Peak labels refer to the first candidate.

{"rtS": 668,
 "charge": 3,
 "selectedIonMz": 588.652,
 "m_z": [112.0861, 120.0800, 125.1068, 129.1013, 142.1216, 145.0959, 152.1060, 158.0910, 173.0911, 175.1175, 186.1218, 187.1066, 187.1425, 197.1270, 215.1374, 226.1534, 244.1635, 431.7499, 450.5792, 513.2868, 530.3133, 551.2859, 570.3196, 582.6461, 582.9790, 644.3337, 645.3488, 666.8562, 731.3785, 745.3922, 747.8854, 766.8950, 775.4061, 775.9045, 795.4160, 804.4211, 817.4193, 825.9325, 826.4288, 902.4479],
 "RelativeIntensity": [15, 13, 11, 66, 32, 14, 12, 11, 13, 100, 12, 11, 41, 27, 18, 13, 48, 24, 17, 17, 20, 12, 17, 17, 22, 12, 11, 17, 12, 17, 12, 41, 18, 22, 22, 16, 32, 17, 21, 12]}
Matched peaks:
m/z 175.1175: y1
m/z 530.3133: y5
m/z 431.7499: y8++
m/z 775.4061: y14++
m/z 825.9325: y15++
m/z 215.1374: b2
m/z 902.4479: b8
m/z 795.4160: b15++
m/z 158.0910: y1-NH3
m/z 513.2868: y5-NH3
m/z 666.8562: y12-NH3++
m/z 731.3785: y13-NH3++
m/z 766.8950: y14-NH3++
m/z 817.4193: y15-NH3++
m/z 197.1270: b2-H2O
m/z 187.1425: a2
m/z 582.6461: precursor-H2O+++
m/z 582.9790: precursor-NH3+++
m/z 145.0959: internal TA-CO
m/z 173.0911: internal TA
m/z 186.1218: internal GK
m/z 112.0861: immonium R-NH3
m/z 120.0800: immonium F
m/z 775.9045: y14++ iso1
m/z 826.4288: y15++ iso1
Candidates:
1. LTAETRTEFGKGAARR | strong, 90%
Theoretical neutral mass: 1762.9438 Da
Matched intensity: 65%
Bond coverage: 5 of 15
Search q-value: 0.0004
Source protein: Large ribosomal subunit protein bL25 (rplY, Q9K3T9)
Protein's organism: Streptomyces coelicolor

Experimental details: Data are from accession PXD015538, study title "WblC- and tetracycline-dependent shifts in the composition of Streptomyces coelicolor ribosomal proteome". Sample organism: Streptomyces coelicolor A3(2). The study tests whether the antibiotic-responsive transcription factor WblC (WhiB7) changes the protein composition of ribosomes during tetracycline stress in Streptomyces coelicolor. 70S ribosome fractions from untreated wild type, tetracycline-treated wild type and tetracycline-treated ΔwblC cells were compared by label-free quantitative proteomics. Recorded for this sample: strain: A3(2); material: 70S ribosome fraction; genotype: wblC deletion mutant; treatment: tetracycline; dose: 0.25 µg/ml; time: 2 h. enzyme=trypsin. Instrument and fragmentation method: Q Exactive, HCD.